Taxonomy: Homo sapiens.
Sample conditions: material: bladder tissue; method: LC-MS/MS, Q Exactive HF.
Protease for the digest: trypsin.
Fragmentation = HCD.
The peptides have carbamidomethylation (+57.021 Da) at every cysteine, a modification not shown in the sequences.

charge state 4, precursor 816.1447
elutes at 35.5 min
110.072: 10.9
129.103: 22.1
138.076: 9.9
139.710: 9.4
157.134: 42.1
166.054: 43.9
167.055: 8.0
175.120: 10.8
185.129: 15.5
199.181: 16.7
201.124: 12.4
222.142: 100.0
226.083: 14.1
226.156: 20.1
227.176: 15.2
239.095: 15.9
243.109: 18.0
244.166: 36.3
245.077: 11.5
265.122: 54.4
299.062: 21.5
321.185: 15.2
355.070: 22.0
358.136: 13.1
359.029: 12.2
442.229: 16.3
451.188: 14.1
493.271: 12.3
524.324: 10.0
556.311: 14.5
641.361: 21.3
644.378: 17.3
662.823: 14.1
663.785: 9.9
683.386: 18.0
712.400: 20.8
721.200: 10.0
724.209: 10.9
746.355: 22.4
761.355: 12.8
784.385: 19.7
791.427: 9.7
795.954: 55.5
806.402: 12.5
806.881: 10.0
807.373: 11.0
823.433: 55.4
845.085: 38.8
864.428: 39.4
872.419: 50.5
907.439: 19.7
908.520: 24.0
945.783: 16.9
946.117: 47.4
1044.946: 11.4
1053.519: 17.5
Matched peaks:
ion	m/z
y2 +PK	244.17
y6	641.36
y6(2+)	321.19
y7 +A	712.40
y9 +PV	908.52
y13(2+)	683.39
y15(2+) +PK	795.95
y23(3+)	845.09
b2 +LA	185.13
y1-H2O	129.10
y2-H2O	226.16
b8-H2O	807.37
a2	157.13
int NQD	358.14
Possible sequences:
  LANQDEGPEDEEDEVPKKQNSPVAPTAQPK isolated at M+1, 90%
Modified residues: none; Formula: C137H218N38O54; Calculated mass: 3259.5481 Da; Share of listed intensity explained: 29%; Bonds covered: 8 of 29; Protein: Coiled-coil and C2 domain-containing protein 1A (CC2D1A, Q6P1N0); Organism: Homo sapiens; Precursor neutral mass: 3260.550 Da (M+1 peak); Order taken from the database: L1-A2, N3-G7, P8-V15, P16-K17, K18-S21, P22-V23, P25-Q28, P29-K30